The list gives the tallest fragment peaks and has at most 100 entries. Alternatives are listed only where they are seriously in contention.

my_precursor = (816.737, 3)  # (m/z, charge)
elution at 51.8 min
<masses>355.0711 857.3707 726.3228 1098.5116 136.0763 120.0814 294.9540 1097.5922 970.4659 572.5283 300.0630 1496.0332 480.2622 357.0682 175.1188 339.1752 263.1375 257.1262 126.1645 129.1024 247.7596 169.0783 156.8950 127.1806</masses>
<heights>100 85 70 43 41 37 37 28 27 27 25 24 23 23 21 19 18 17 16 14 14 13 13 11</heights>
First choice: REPQVNQQQLQQLMDMGFTR with an M+1 precursor
Estimated probability: 85%
Could also be: -
Order not fixed by the main ion series: R1-Q11, D15-M16, G17-T19
Explained peaks: y1 at 175.1188, y4 at 480.2622, y6 at 726.3228, y7 at 857.3707, y8 at 970.4659, y9 at 1098.5116, int(QQ) at 257.1262, imm. F at 120.0814

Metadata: The sample analysed here came from Homo sapiens. Digestion was done with trypsin. Fragmentation was carried out by HCD.